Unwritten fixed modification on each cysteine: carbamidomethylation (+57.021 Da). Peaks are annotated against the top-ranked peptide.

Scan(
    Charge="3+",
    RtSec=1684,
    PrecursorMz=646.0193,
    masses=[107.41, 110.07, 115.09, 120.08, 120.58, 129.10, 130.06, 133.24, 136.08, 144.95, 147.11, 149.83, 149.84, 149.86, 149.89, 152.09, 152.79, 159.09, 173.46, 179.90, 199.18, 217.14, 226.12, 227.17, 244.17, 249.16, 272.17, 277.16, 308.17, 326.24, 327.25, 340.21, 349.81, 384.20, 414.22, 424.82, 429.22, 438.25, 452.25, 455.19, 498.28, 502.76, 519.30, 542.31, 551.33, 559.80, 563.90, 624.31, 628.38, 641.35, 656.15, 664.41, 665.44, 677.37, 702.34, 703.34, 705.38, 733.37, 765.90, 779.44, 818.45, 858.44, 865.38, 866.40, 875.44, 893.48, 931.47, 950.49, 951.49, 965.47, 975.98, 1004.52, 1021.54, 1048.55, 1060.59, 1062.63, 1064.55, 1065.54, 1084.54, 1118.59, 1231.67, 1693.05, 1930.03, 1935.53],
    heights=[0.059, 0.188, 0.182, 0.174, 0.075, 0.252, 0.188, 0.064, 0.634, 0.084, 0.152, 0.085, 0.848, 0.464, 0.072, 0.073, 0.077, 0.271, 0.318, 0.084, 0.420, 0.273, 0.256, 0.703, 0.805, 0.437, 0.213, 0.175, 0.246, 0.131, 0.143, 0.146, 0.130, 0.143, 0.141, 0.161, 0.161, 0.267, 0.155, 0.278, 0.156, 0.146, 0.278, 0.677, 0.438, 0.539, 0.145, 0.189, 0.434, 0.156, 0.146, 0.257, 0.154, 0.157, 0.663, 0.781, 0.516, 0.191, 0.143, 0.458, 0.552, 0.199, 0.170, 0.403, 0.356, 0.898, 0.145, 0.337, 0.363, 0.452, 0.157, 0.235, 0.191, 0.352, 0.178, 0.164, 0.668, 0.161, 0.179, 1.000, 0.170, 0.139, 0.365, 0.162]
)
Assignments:
ion	m/z
y1	147.11
y2	244.17
y4	438.25
y5	551.33
y6	664.41
y7	779.44
y8	893.48
y9	1021.54
y10	1118.59
y10 2+	559.80
y11	1231.67
b2	277.16
b3	519.30
b4	705.38
b5	818.45
y1-H2O	129.10
y9-NH3	1004.52
y9-NH3 2+	502.76
a2	249.16
int(LGH)	308.17
int(PQND)	455.19
int(K(gg)WL)	542.31
immonium H	110.07
immonium Y	136.08
immonium W	159.09
ID: IYK(gg)WLPQNDLLGHPK
Reliability: 75%
Lower-ranked matches: LYK(gg)WIPQNDLLGHPK - 25%
Neutral mass: 1935.036 Da

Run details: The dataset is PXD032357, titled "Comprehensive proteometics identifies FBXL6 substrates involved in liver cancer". Origin (species): Mus musculus. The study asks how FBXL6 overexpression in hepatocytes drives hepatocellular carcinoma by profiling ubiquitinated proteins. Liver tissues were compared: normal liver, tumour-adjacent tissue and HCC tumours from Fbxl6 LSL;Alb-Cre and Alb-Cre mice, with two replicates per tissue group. Recorded for this sample: material: liver tissue; health: normal tissue. Cleaved with trypsin. Measured on Orbitrap Fusion (HCD).